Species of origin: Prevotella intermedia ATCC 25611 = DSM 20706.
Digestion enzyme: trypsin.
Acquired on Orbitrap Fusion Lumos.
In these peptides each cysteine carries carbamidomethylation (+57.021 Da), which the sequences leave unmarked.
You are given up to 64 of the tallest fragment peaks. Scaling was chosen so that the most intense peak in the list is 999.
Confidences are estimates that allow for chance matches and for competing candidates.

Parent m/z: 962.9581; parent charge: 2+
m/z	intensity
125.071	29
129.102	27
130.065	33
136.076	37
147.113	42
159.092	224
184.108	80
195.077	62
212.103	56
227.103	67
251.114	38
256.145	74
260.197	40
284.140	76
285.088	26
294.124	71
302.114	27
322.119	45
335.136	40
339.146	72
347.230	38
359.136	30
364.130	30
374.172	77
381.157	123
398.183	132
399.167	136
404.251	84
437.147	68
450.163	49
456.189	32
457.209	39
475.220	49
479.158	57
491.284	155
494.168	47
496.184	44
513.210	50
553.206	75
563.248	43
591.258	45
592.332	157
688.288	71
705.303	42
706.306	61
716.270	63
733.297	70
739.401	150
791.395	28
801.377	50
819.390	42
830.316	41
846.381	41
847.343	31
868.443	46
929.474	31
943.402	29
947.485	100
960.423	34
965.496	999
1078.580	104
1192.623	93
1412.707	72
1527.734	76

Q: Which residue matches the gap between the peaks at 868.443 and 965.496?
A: Here the gap is 97.053, a match for proline (P) with its residue mass of 97.053.

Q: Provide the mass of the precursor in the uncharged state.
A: Take the m/z, subtract 1.00728, multiply what remains by 2, and you get 1923.902 Da.

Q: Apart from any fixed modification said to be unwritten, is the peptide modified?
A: No modifications to list.

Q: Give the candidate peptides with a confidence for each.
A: NPWDGYNIPEFTSGSLK (confidence 99%)

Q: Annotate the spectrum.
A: 129.102 [y1-H2O]; 136.076 [Imm-Y]; 147.113 [y1]; 159.092 [Imm-W]; 184.108 [a2]; 195.077 [b2-NH3]; 212.103 [b2]; 227.103 [internal PE]; 256.145 [internal PW-CO]; 260.197 [y2]; 284.140 [internal PW]; 302.114 [internal WD]; 335.136 [internal GYN]; 347.230 [y3]; 359.136 [internal WDG]; 374.172 [internal PEF]; 381.157 [b3-NH3]; 398.183 [b3]; 399.167 [internal PWD]; 404.251 [y4]; 450.163 [internal DGYN]; 456.189 [internal PWDG]; 475.220 [internal PEFT]; 491.284 [y5]; 496.184 [b4-NH3]; 513.210 [b4]; 553.206 [b5-NH3]; 592.332 [y6]; 705.303 [a6]; 716.270 [b6-NH3]; 733.297 [b6]; 739.401 [y7]; 830.316 [b7-NH3]; 847.343 [b7]; 868.443 [y8]; 943.402 [b8-NH3]; 947.485 [y9-H2O]; 960.423 [b8]; 965.496 [y9]; 1078.580 [y10]; 1192.623 [y11]; 1412.707 [y13]; 1527.734 [y14]

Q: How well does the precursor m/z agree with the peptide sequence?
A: theoretical_mz=962.9574; error=+0.7 ppm.